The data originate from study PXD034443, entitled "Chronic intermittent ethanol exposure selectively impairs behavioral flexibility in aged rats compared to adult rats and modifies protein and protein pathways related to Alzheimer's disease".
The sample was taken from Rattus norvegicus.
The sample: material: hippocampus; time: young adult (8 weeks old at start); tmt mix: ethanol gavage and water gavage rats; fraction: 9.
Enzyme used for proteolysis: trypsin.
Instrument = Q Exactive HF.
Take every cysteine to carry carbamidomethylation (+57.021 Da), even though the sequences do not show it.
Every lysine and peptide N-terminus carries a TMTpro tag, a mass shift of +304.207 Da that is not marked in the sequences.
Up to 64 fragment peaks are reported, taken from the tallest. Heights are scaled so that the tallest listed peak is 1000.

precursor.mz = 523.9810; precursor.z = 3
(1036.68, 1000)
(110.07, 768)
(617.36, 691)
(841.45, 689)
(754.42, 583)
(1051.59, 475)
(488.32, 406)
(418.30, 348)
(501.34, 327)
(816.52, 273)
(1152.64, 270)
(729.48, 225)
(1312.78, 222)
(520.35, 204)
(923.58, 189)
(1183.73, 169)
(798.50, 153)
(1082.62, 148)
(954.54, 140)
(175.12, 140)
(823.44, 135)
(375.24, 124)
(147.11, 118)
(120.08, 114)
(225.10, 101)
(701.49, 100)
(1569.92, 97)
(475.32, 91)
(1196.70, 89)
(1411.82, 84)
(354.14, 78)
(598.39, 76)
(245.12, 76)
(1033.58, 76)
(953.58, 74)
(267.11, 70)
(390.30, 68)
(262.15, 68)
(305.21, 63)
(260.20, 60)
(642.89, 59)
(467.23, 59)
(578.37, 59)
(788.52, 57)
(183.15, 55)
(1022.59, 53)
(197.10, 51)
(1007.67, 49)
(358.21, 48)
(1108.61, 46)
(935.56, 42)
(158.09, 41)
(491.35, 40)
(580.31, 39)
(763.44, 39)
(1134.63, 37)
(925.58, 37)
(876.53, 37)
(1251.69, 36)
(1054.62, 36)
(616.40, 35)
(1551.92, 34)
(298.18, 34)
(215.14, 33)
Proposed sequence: LTPLSHEIISR
Probability correct: 0.99
Mods: only the fixed ones
Molecular formula: C64[13C]7H121N17[15N]2O20
Monoisotopic mass: 1568.9211 Da
Precursor mass error: +0.1 ppm
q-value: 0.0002
Protein: Eukaryotic translation initiation factor 2 subunit 3, Y-linked (Eif2s3y, C9WPN6)
Position in protein: 28-38
Assignments: imm(H) at 110.07 | y1-NH3 at 158.09 | y1 at 175.12 | SH-CO internal at 197.10 | SH internal at 225.10 | y2-NH3 at 245.12 | y2 at 262.15 | HE internal at 267.11 | PLS internal at 298.18 | cleaved tag at 305.21 | SHE internal at 354.14 | y3-NH3 at 358.21 | y3 at 375.24 | a1 at 390.30 | b1 at 418.30 | LSHE internal at 467.23 | y4 at 488.32 | a2 at 491.35 | b2-H2O at 501.34 | b3-H2O at 598.39 | b3 at 616.40 | y5 at 617.36 | a4 at 701.49 | b4 at 729.48 | y6 at 754.42 | a5 at 788.52 | b5-H2O at 798.50 | b5 at 816.52 | y7-H2O at 823.44 | y7 at 841.45 | a6 at 925.58 | b6-H2O at 935.56 | b6 at 953.58 | y8 at 954.54 | y9-H2O at 1033.58 | y9 at 1051.59 | a7 at 1054.62 | b7 at 1082.62 | y10-H2O at 1134.63 | y10 at 1152.64 | precursor at 1569.92